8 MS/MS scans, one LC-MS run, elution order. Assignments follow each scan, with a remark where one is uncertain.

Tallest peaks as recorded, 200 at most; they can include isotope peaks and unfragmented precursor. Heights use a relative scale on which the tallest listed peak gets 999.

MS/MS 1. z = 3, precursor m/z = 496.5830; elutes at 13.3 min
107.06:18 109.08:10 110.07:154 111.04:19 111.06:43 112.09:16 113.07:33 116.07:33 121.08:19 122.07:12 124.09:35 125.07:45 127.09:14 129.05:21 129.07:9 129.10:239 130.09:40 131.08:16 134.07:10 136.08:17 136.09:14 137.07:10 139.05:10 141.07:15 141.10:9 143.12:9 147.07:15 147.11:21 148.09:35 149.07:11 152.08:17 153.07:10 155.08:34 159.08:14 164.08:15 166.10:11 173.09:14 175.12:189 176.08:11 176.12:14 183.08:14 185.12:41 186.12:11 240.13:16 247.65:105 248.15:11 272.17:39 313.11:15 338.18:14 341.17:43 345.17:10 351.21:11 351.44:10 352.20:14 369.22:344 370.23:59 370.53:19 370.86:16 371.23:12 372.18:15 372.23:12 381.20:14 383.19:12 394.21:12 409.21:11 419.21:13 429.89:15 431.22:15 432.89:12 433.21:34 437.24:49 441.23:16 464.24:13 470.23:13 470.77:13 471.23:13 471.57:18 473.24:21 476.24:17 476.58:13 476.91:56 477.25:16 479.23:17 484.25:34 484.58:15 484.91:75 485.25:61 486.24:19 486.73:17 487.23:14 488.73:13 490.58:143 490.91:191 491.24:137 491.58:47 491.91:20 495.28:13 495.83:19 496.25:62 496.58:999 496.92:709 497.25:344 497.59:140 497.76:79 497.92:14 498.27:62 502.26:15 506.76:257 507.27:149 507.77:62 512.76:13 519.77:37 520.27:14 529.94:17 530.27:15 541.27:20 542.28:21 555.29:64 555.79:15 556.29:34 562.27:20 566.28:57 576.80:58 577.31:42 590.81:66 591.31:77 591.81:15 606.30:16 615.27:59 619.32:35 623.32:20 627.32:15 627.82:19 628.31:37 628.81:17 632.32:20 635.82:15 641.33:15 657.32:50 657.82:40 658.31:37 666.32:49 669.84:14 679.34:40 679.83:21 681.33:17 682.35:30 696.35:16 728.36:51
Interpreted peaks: {"175.12": "y1", "247.65": "y3^2", "623.32": "y4", "437.24": "y6^2", "566.28": "y8^2", "429.89": "y9^3", "486.24": "b4", "615.27": "b5", "728.36": "b6", "433.21": "b7^2", "657.32": "b10^2", "606.30": "y4-NH3", "372.18": "y5-NH3^2", "635.82": "y9-NH3^2", "679.34": "y10-NH3^2", "183.08": "b2-H2O", "488.73": "b8-H2O^2", "173.09": "a2", "490.58": "prec-H2O^3", "490.91": "prec-NH3^3", "496.58": "prec^3", "110.07": "Imm-H", "112.09": "Imm-R-NH3", "136.08": "Imm-Y", "176.12": "y1+i", "248.15": "y3^2+i", "491.24": "prec-NH3^3+i", "491.58": "prec-NH3^3+2i", "496.92": "prec^3+i", "497.25": "prec^3+2i", "497.59": "prec^3+3i", "657.82": "b10^2+i", "658.31": "b10^2+2i"}
Peptide matches:
1. [Acetyl]-ASREEIHEYRR (confidence 45%)
Precursor neutral mass: 1486.727 Da

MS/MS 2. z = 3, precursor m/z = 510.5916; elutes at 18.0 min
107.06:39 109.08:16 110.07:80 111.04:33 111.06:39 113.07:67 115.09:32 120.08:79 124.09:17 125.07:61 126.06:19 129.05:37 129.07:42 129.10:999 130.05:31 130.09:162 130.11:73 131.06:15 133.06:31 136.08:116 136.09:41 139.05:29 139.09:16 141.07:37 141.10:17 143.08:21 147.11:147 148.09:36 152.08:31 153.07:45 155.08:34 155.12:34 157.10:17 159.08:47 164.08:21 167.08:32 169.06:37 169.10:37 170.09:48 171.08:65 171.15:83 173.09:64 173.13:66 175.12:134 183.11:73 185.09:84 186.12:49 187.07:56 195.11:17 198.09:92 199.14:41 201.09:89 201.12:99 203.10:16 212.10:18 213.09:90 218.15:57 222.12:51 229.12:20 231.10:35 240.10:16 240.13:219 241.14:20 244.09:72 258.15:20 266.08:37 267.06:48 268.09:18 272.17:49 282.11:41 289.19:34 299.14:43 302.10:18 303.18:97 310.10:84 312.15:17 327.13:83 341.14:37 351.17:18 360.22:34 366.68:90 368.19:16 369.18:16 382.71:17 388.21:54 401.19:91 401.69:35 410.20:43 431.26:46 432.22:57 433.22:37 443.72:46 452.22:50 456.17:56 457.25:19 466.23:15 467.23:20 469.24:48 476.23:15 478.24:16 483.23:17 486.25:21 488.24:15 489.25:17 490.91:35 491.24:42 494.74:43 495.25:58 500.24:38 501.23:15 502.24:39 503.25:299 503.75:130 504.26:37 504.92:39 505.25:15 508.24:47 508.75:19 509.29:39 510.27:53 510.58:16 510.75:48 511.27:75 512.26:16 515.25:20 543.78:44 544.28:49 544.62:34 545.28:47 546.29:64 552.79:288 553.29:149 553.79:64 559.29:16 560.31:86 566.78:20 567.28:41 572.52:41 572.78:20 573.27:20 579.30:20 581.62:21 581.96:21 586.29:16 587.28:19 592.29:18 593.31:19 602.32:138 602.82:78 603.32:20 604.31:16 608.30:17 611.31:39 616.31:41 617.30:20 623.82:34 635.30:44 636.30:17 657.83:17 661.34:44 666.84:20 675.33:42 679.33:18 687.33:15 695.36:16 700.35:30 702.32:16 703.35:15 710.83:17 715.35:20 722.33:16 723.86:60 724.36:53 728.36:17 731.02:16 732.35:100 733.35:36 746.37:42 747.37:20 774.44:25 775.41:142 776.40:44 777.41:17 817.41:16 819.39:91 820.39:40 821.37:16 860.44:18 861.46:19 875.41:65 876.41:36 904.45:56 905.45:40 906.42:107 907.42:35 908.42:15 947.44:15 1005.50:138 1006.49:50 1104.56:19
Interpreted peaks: {"175.12": "y1", "303.18": "y2", "432.22": "y3", "560.31": "y4", "775.41": "y6", "388.21": "y6^2", "904.45": "y7", "1005.50": "y8", "503.25": "y8^2", "1104.56": "y9", "552.79": "y9^2", "602.32": "y10^2", "666.84": "y11^2", "695.36": "y12^2", "141.07": "b1", "198.09": "b2", "327.13": "b3", "443.72": "y7-H2O^2", "494.74": "y8-NH3^2", "543.78": "y9-H2O^2", "544.28": "y9-NH3^2", "657.83": "y11-H2O^2", "310.10": "b3-NH3", "508.24": "b5-NH3", "113.07": "a1", "170.09": "a2", "299.14": "a3", "504.92": "prec-NH3^3", "503.75": "y8^2+i", "504.26": "y8^2+2i", "505.25": "prec-NH3^3+i", "553.29": "y9^2+i", "553.79": "y9^2+2i", "602.82": "y10^2+i", "603.32": "y10^2+2i", "905.45": "y7+i", "1006.49": "y8+i"}
Peptide matches:
1. [Delta:H(2)C(2)]-NGEVVTESQKEQR (confidence 85%)
Precursor neutral mass: 1528.753 Da

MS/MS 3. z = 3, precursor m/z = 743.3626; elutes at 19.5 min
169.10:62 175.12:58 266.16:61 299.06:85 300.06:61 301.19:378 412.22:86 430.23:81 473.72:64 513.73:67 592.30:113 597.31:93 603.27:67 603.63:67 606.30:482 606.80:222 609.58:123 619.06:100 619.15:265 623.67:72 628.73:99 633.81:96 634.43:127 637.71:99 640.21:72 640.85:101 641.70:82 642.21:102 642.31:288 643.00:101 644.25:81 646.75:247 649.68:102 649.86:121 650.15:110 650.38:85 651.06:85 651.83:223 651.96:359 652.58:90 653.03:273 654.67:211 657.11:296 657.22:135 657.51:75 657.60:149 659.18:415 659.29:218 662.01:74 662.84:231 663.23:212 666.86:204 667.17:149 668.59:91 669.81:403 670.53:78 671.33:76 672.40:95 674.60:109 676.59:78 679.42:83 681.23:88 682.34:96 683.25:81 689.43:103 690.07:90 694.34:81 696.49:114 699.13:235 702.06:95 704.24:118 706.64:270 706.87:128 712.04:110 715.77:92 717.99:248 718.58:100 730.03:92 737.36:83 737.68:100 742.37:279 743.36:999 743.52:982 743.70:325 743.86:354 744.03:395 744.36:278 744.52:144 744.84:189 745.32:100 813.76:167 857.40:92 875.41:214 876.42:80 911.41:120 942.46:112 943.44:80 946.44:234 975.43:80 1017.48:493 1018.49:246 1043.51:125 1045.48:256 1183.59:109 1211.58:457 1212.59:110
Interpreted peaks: {"301.19": "y3", "430.23": "y4", "642.31": "y6", "942.46": "y9", "1043.51": "y10", "1211.58": "y12", "606.30": "y12^2", "875.41": "b9", "946.44": "b10", "473.72": "b10^2", "1017.48": "b11", "412.22": "y4-H2O", "513.73": "y10-NH3^2", "597.31": "y12-H2O^2", "169.10": "b2-NH3", "857.40": "b9-H2O", "737.36": "prec-H2O^3", "737.68": "prec-NH3^3", "743.36": "prec^3", "606.80": "y12^2+i", "743.70": "prec^3+i", "744.03": "prec^3+2i", "876.42": "b9+i", "1018.49": "b11+i", "1212.59": "y12+i"}
Peptide matches:
1. KGEGTTTAEAAPATGSK[Formyl]PDEPGK (confidence 30%)
2. KGEGTTTAEAAPATGS[Formyl]KPDEPGK (confidence 10%)
The doubt is over which residue is modified.
Precursor neutral mass: 2227.066 Da

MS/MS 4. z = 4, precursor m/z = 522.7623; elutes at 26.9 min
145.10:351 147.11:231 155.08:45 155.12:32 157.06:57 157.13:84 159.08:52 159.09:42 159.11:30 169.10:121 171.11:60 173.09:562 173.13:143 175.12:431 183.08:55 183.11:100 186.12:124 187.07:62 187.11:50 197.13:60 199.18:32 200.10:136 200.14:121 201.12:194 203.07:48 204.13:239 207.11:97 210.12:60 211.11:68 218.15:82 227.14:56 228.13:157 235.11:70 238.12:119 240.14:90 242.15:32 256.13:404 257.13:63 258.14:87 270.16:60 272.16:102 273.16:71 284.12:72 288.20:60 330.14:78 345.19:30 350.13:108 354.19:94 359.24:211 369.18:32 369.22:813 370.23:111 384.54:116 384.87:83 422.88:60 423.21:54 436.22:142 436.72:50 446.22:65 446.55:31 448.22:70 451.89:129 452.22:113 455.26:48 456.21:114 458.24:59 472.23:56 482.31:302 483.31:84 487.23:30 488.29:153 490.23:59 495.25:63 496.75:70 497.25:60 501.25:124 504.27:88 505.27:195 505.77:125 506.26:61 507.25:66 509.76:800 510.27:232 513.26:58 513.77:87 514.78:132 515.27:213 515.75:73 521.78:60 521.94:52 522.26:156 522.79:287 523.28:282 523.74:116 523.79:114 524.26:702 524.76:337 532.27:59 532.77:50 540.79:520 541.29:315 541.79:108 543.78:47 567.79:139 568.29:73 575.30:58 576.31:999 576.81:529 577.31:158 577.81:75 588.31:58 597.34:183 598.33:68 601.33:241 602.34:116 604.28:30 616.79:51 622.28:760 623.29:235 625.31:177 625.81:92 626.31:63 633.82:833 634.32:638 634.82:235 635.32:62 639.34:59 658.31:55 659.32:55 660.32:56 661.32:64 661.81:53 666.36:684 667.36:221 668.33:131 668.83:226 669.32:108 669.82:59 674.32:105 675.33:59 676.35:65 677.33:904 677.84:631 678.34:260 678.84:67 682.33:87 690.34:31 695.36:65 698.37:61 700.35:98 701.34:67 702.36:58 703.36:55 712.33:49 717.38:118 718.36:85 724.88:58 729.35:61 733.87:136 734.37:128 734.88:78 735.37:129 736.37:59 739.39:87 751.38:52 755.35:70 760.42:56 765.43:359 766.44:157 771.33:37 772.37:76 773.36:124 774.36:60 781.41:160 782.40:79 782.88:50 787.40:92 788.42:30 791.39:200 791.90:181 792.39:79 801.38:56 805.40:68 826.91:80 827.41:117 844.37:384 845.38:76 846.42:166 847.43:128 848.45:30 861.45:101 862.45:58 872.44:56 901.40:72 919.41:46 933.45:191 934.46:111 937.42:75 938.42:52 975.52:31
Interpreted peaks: {"175.12": "y1", "288.20": "y2", "359.24": "y3", "488.29": "y4", "739.39": "y6", "505.27": "y8^2", "540.79": "y9^2", "576.31": "y10^2", "384.54": "y10^3", "633.82": "y11^2", "422.88": "y11^3", "677.33": "y12^2", "451.89": "y12^3", "733.87": "y13^2", "791.39": "y14^2", "826.91": "y15^2", "273.16": "b2", "436.22": "b3", "507.25": "b4", "622.28": "b5", "735.37": "b6", "937.42": "b8", "496.75": "y8-NH3^2", "532.27": "y9-NH3^2", "567.79": "y10-NH3^2", "625.31": "y11-NH3^2", "668.33": "y12-H2O^2", "668.83": "y12-NH3^2", "724.88": "y13-H2O^2", "782.88": "y14-NH3^2", "256.13": "b2-NH3", "490.23": "b4-NH3", "604.28": "b5-H2O", "159.08": "internal AD-CO", "173.13": "internal LS-CO", "183.11": "internal LS-H2O", "187.07": "internal AD", "201.12": "internal LS", "203.07": "internal SD", "207.11": "internal YA-CO", "235.11": "internal YA", "350.13": "internal YAD", "257.13": "b2-NH3+i", "384.87": "y10^3+i", "423.21": "y11^3+i", "497.25": "y8-NH3^2+i", "505.77": "y8^2+i", "541.29": "y9^2+i", "541.79": "y9^2+2i", "568.29": "y10-NH3^2+i", "576.81": "y10^2+i", "577.31": "y10^2+2i", "623.29": "b5+i", "625.81": "y11-NH3^2+i", "626.31": "y11-NH3^2+2i", "634.32": "y11^2+i", "634.82": "y11^2+2i", "635.32": "y11^2+3i", "669.32": "y12-NH3^2+i", "669.82": "y12-NH3^2+2i", "677.84": "y12^2+i", "678.34": "y12^2+2i", "678.84": "y12^2+3i", "734.37": "y13^2+i", "734.88": "y13^2+2i", "736.37": "b6+i", "791.90": "y14^2+i", "792.39": "y14^2+2i", "827.41": "y15^2+i", "938.42": "b8+i"}
Peptide matches:
1. SK[Carbamidomethyl]YADLSDAANRNHEALR (confidence 65%)
2. [Carbamidomethyl]-SKYADLSDAANRNHEALR (confidence 5%)
The doubt is over which residue is modified.
Precursor neutral mass: 2087.020 Da

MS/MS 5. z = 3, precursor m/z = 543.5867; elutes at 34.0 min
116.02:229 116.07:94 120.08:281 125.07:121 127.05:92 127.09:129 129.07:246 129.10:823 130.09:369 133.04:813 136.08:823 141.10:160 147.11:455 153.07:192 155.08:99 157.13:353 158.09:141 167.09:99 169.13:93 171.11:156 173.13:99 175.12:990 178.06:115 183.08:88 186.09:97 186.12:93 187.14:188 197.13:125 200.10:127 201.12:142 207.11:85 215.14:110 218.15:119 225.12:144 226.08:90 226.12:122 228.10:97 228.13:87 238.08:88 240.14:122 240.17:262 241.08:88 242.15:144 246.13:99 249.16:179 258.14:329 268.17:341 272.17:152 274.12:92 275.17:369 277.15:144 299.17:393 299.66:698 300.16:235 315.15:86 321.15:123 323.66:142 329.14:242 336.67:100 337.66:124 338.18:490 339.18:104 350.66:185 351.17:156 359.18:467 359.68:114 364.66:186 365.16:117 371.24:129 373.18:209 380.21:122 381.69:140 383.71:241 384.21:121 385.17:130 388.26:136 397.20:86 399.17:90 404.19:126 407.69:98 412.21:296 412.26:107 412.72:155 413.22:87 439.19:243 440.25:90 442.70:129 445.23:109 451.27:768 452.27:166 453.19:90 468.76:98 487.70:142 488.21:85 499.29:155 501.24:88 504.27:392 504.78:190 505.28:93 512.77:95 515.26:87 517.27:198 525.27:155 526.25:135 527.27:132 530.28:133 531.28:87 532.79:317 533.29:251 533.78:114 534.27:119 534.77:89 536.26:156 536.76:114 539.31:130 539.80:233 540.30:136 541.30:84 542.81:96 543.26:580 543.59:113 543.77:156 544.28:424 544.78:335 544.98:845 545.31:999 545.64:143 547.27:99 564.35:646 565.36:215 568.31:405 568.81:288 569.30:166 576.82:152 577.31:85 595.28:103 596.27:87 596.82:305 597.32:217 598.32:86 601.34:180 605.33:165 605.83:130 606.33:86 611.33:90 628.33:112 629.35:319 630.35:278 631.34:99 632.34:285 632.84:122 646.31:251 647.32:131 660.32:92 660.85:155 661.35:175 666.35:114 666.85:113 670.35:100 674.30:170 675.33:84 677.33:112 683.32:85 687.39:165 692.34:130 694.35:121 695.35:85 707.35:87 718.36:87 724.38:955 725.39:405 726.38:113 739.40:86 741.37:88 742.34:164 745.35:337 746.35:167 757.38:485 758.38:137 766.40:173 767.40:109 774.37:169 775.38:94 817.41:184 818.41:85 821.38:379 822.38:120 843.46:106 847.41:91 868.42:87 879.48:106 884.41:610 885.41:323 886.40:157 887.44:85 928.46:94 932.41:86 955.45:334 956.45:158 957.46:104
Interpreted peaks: {"175.12": "y1", "338.18": "y2", "451.27": "y3", "564.35": "y4", "724.38": "y5", "884.41": "y6", "442.70": "y6^2", "955.45": "y7", "380.21": "b3", "674.30": "b5", "337.66": "b5^2", "745.35": "b6", "373.18": "b6^2", "453.19": "b7^2", "158.09": "y1-NH3", "321.15": "y2-NH3", "707.35": "y5-NH3", "525.27": "b4-H2O", "526.25": "b4-NH3", "329.14": "b5-NH3^2", "364.66": "b6-NH3^2", "167.09": "a1", "646.31": "a5", "543.59": "prec^3", "133.04": "Imm-C(cam)", "136.08": "Imm-Y", "339.18": "y2+i", "365.16": "b6-NH3^2+i", "452.27": "y3+i", "565.36": "y4+i", "647.32": "a5+i", "725.39": "y5+i", "746.35": "b6+i", "885.41": "y6+i", "956.45": "y7+i", "957.46": "y7+2i"}
Peptide matches:
1. H[Carbamidomethyl]GKYMAC[Carbamidomethyl]C[Carbamidomethyl]LLYR (confidence 40%)
2. HGK[Carbamidomethyl]YMAC[Carbamidomethyl]C[Carbamidomethyl]LLYR (confidence 25%)
3. [Carbamidomethyl]-HGKYMAC[Carbamidomethyl]C[Carbamidomethyl]LLYR (confidence 10%)
The doubt is over which residue is modified.
Precursor neutral mass: 1627.738 Da

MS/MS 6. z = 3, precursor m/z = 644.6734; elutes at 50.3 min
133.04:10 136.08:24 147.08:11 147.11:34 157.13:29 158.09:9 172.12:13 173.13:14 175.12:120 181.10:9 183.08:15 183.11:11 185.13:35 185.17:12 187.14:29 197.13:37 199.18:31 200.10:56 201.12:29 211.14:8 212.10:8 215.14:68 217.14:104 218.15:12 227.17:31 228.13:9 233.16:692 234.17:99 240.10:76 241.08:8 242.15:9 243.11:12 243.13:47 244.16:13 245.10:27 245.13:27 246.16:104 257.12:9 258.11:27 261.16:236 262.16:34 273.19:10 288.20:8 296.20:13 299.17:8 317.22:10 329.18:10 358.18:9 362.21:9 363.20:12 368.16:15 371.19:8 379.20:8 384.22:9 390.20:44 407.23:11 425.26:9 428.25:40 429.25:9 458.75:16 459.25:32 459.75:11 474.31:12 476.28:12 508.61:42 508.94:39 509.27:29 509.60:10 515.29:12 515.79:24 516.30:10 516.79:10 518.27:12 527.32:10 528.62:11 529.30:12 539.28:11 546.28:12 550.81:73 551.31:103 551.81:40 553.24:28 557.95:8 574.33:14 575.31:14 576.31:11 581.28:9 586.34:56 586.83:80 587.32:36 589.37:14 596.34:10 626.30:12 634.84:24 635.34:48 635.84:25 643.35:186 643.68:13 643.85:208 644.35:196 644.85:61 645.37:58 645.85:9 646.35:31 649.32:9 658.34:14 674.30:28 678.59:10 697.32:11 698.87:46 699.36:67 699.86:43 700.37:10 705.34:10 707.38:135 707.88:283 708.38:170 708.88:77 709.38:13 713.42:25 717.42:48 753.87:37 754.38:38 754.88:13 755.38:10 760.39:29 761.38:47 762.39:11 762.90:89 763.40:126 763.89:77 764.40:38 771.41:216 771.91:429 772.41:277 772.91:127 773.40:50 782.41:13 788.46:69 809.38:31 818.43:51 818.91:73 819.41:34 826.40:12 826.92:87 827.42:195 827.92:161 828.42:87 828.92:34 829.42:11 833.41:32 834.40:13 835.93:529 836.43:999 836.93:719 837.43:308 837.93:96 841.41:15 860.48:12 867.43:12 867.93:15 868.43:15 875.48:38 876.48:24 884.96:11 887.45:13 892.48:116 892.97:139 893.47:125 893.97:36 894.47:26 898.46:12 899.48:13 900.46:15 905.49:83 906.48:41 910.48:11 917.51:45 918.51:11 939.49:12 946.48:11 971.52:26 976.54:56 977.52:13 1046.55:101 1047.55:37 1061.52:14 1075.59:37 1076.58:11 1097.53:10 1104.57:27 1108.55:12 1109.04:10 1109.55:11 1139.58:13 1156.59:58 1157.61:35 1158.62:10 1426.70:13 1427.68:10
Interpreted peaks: {"175.12": "y1", "246.16": "y2", "575.31": "y5", "761.38": "y7", "459.25": "y8^2", "515.79": "y9^2", "551.31": "y10^2", "586.83": "y11^2", "707.88": "y13^2", "771.91": "y14^2", "836.43": "y15^2", "557.95": "y15^3", "892.97": "y16^2", "261.16": "b2", "390.20": "b3", "518.27": "b4", "158.09": "y1-NH3", "899.48": "y8-H2O", "900.46": "y8-NH3", "634.84": "y12-H2O^2", "635.34": "y12-NH3^2", "698.87": "y13-H2O^2", "699.36": "y13-NH3^2", "762.90": "y14-H2O^2", "763.40": "y14-NH3^2", "827.42": "y15-H2O^2", "233.16": "a2", "362.21": "a3", "157.13": "internal AL-CO", "173.13": "internal LS-CO", "183.11": "internal LS-H2O", "185.13": "internal AL", "201.12": "internal LS", "215.14": "internal LE-CO", "240.10": "internal EQ-H2O", "243.11": "internal QN", "243.13": "internal LE", "258.11": "internal EQ", "371.19": "internal LEQ", "234.17": "a2+i", "262.16": "b2+i", "459.75": "y8^2+i", "551.81": "y10^2+i", "587.32": "y11^2+i", "635.84": "y12-NH3^2+i", "699.86": "y13-NH3^2+i", "700.37": "y13-NH3^2+2i", "708.38": "y13^2+i", "708.88": "y13^2+2i", "709.38": "y13^2+3i", "763.89": "y14-NH3^2+i", "764.40": "y14-NH3^2+2i", "772.41": "y14^2+i", "772.91": "y14^2+2i", "827.92": "y15-H2O^2+i", "828.42": "y15-H2O^2+2i", "828.92": "y15-H2O^2+3i", "836.93": "y15^2+i", "837.43": "y15^2+2i", "837.93": "y15^2+3i", "893.47": "y16^2+i", "893.97": "y16^2+2i", "894.47": "y16^2+3i"}
Peptide matches:
1. FLEQQNAALRGELSQ[Deamidated]AR (confidence 90%)
Precursor neutral mass: 1930.998 Da

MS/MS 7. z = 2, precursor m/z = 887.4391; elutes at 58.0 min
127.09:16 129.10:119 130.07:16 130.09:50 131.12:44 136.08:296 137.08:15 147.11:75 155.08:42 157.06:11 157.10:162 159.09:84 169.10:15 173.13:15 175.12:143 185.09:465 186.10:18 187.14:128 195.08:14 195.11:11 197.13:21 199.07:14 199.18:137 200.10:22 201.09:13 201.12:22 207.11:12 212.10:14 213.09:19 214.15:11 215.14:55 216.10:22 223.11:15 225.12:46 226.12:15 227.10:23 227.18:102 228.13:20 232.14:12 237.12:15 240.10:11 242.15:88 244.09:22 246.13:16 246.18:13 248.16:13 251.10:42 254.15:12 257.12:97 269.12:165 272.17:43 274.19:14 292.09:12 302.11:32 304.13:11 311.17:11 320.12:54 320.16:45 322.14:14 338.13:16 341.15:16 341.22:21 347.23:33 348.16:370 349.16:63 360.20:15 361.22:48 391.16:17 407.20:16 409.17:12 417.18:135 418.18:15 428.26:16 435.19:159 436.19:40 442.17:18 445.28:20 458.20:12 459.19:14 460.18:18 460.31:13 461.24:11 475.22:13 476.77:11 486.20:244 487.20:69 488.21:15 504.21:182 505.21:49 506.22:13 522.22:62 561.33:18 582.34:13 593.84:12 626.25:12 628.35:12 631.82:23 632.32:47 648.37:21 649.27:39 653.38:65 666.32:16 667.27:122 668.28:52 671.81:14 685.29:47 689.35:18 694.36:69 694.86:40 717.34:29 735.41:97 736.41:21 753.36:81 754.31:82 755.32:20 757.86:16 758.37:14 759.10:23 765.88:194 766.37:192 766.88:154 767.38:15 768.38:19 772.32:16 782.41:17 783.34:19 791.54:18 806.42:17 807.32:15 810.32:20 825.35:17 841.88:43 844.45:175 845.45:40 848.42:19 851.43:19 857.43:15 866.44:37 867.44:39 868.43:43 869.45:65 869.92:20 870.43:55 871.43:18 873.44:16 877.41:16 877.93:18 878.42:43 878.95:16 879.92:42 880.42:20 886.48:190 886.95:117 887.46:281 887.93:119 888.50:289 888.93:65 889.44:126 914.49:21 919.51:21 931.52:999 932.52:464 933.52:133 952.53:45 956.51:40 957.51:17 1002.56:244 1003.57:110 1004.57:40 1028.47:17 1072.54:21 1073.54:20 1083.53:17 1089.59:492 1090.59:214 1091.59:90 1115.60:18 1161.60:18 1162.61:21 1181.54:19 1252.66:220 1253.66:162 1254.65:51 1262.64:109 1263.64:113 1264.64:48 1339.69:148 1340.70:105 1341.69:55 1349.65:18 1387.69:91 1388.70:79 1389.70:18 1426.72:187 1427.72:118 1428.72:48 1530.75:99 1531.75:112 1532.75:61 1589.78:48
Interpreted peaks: {"175.12": "y1", "274.19": "y2", "361.22": "y3", "561.33": "y5", "648.37": "y6", "735.41": "y7", "931.52": "y9", "1002.56": "y10", "1089.59": "y11", "1252.66": "y12", "1339.69": "y13", "1426.72": "y14", "1589.78": "y15", "185.09": "b2", "348.16": "b3", "435.19": "b4", "522.22": "b5", "685.29": "b6", "772.32": "b7", "914.49": "y9-NH3", "417.18": "b4-H2O", "504.21": "b5-H2O", "667.27": "b6-H2O", "754.31": "b7-H2O", "825.35": "b8-H2O", "157.10": "a2", "320.16": "a3", "407.20": "a4", "878.42": "prec-H2O^2", "169.10": "internal AP", "173.13": "internal SL-CO", "197.13": "internal PV", "201.12": "internal SL", "223.11": "internal YS-CO", "251.10": "internal YS", "304.13": "internal AYS-H2O", "320.12": "internal YSS-H2O", "322.14": "internal AYS", "338.13": "internal YSS", "409.17": "internal AYSS", "136.08": "Imm-Y", "137.08": "Imm-Y+i", "186.10": "b2+i", "349.16": "b3+i", "418.18": "b4-H2O+i", "436.19": "b4+i", "505.21": "b5-H2O+i", "506.22": "b5-H2O+2i", "736.41": "y7+i", "755.32": "b7-H2O+i", "932.52": "y9+i", "933.52": "y9+2i", "1003.57": "y10+i", "1004.57": "y10+2i", "1090.59": "y11+i", "1091.59": "y11+2i", "1253.66": "y12+i", "1340.70": "y13+i", "1427.72": "y14+i", "1428.72": "y14+2i"}
Peptide matches:
1. [Delta:H(2)C(2)]-SAYSSYSAPVSSSLSVR (confidence 90%)
Precursor neutral mass: 1772.864 Da

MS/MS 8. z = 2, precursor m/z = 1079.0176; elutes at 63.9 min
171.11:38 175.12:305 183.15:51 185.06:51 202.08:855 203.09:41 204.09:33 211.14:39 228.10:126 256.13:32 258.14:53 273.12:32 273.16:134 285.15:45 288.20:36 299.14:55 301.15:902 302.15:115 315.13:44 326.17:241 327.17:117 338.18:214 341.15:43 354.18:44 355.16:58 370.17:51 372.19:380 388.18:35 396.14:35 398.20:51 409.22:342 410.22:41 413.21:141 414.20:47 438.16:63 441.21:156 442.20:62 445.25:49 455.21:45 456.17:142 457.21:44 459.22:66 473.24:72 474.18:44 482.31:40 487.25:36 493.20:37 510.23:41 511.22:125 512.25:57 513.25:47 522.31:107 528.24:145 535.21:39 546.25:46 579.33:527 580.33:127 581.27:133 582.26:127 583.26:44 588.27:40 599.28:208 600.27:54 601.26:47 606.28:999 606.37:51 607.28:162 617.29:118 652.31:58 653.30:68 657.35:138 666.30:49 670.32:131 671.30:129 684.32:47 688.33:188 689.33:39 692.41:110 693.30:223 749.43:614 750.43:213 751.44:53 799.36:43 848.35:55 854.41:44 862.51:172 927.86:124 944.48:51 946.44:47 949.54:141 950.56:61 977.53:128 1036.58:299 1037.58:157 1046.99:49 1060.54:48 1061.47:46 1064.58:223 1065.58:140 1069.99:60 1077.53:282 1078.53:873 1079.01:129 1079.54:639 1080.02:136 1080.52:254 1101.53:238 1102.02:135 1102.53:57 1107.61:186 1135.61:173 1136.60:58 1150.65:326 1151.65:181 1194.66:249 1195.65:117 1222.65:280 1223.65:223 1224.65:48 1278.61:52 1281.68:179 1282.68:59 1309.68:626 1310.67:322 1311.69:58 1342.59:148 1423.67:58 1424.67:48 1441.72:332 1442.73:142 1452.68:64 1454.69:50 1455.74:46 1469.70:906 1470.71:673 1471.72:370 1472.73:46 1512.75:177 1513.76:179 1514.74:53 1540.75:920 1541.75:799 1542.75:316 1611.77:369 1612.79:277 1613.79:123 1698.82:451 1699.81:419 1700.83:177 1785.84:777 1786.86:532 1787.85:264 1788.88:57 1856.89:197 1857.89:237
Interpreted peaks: {"175.12": "y1", "338.18": "y2", "409.22": "y3", "522.31": "y4", "579.33": "y5", "692.41": "y6", "749.43": "y7", "862.51": "y8", "949.54": "y9", "1036.58": "y10", "1107.61": "y11", "1222.65": "y12", "1309.68": "y13", "1469.70": "y14", "1540.75": "y15", "1611.77": "y16", "1698.82": "y17", "1785.84": "y18", "1856.89": "y19", "202.08": "b2", "301.15": "b3", "372.19": "b4", "459.22": "b5", "546.25": "b6", "617.29": "b7", "688.33": "b8", "848.35": "b9", "1452.68": "y14-NH3", "185.06": "b2-NH3", "354.18": "b4-H2O", "355.16": "b4-NH3", "441.21": "b5-H2O", "442.20": "b5-NH3", "528.24": "b6-H2O", "599.28": "b7-H2O", "600.27": "b7-NH3", "670.32": "b8-H2O", "671.30": "b8-NH3", "273.16": "a3", "1079.01": "prec^2", "171.11": "internal VA", "258.14": "internal VAS", "285.15": "internal NVA", "203.09": "b2+i", "302.15": "b3+i", "410.22": "y3+i", "580.33": "y5+i", "689.33": "b8+i", "750.43": "y7+i", "751.44": "y7+2i", "1037.58": "y10+i", "1223.65": "y12+i", "1224.65": "y12+2i", "1470.71": "y14+i", "1471.72": "y14+2i", "1472.73": "y14+3i", "1541.75": "y15+i", "1542.75": "y15+2i", "1699.81": "y17+i", "1786.86": "y18+i", "1787.85": "y18+2i", "1857.89": "y19+i"}
Peptide matches:
1. SNVASSAAC[Carbamidomethyl]SS[Formyl]ASSLGLGLAYR (confidence 35%)
2. SNVASSAAC[Carbamidomethyl]S[Formyl]SASSLGLGLAYR (confidence 30%)
3. SNVASSAAC[Carbamidomethyl]SSAS[Formyl]SLGLGLAYR (confidence 15%)
4. SNVASSAAC[Carbamidomethyl]SSASS[Formyl]LGLGLAYR (confidence 10%)
The doubt is over which residue is modified.
Precursor neutral mass: 2156.021 Da

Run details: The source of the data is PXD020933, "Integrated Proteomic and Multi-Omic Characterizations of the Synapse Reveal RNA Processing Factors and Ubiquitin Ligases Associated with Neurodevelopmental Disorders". Species in the dataset: Homo sapiens and Mus musculus. PSD fractionation (sucrose/Triton/deoxycholate) or antibody immunoprecipitation from cortex lysate; SDS-PAGE, gel slices trypsin-digested, peptides extracted, stage-tip desalting; nanoLC (EASY-nLC1200) on Q Exactive Plus Orbitrap. Sample details: strain: hiPSC-derived induced neurons; material: induced neurons; time: 3 weeks; extract: postsynaptic density fraction. Proteins were cut into peptides with trypsin. Fragmentation was done with HCD.